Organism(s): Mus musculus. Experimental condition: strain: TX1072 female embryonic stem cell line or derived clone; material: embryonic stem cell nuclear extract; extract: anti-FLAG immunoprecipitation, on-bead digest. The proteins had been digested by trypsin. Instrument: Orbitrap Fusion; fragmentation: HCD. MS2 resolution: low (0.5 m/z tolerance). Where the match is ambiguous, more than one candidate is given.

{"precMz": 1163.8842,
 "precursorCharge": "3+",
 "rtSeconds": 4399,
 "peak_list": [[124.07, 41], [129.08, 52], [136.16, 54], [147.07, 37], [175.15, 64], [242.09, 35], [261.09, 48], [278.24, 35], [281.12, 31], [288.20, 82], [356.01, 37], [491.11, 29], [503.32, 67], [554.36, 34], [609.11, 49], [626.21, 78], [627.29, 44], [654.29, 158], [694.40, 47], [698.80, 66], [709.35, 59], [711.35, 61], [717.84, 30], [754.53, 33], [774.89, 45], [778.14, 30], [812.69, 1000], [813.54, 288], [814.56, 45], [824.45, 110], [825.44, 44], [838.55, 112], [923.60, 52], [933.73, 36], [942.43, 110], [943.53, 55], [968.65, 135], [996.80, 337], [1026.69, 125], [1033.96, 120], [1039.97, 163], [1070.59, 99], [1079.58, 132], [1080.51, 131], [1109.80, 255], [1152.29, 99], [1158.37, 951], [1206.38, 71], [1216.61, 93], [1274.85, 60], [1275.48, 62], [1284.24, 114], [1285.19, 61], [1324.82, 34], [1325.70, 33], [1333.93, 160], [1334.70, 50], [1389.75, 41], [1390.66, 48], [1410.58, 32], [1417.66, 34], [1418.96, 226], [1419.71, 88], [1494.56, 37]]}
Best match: YPIEHGIITNWDDMEKIW[+31.9898]HHTFYNELR
Estimated confidence: 0.90
Monoisotopic mass: 3488.6248 Da; Explained intensity: 33%; Backbone bonds with an ion: 15 of 26; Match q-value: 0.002; Neutral mass: 3488.631 Da; Order not shown by the fragments: H5-I8, T9-W11, M14-E15, K16-I17, T21-F22, Y23-E25
Fragment matches:
175.15: y1
261.09: b2
288.20: y2
503.32: b4
694.40: y5
717.84: y10²⁺
778.14: b13²⁺
824.45: y6-NH3
825.44: y6-NH3+i
838.55: y12²⁺
923.60: b8
942.43: y7
943.53: y7+i
968.65: y14²⁺
996.80: y23³⁺
1039.97: y24³⁺
1079.58: y8
1109.80: y26³⁺
1206.38: b19²⁺
1216.61: y9
1284.24: y19²⁺
1324.82: b11
1325.70: b11+i
1389.75: b22-H2O²⁺
1417.66: y10-NH3